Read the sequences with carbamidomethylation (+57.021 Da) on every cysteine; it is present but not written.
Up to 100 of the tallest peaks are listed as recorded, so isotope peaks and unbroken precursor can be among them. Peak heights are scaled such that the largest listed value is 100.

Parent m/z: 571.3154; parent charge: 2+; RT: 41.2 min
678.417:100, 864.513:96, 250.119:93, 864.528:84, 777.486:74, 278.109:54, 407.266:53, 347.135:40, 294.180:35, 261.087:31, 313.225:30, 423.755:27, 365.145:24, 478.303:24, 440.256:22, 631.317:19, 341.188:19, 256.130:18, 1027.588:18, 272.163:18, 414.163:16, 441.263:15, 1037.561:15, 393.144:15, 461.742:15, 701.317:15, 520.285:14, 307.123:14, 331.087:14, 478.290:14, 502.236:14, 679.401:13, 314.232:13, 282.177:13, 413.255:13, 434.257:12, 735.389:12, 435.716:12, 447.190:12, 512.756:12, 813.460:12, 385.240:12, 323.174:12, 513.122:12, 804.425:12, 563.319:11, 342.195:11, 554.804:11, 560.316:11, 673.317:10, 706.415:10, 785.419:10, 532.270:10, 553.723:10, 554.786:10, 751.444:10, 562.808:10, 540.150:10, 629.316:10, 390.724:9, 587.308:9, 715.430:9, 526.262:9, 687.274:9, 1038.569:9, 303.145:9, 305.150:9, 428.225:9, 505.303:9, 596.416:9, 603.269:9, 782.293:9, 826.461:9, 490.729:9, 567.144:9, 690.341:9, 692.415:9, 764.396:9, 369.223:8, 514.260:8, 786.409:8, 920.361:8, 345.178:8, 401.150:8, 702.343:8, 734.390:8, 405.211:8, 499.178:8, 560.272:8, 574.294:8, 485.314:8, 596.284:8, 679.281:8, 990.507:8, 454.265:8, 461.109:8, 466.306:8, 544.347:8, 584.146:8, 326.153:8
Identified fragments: 294.18 is y2, 407.27 is y3, 478.30 is y4, 678.42 is y6, 777.49 is y7, 864.51 is y8, 1027.59 is y9, 278.11 is b2, 365.15 is b3, 423.76 is y8-H2O^2, 261.09 is b2-NH3, 347.14 is b3-H2O, 447.19 is b4-NH3, 250.12 is a2, 562.81 is parent-NH3^2, 313.23 is int. ALK, 314.23 is int. ALK isotope
Peptide: NYSVSLALKF
Certainty: 0.99
Chemical formula: C54H84N12O15
Calculated monoisotopic mass: 1140.6179 Da
Precursor mass error: -1.5 ppm
Backbone bonds with an ion: 7 of 9
From protein: TonB-dependent outer membrane channel HutA (hutA, A0A0H3CA06)
Protein's organism: Caulobacter vibrioides
Observed mass: 1140.616 Da

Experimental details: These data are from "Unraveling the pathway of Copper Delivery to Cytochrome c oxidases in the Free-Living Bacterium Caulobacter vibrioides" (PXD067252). Source species: Caulobacter vibrioides NA1000. Digestion of the proteins employed trypsin. Data were collected on timsTOF Pro.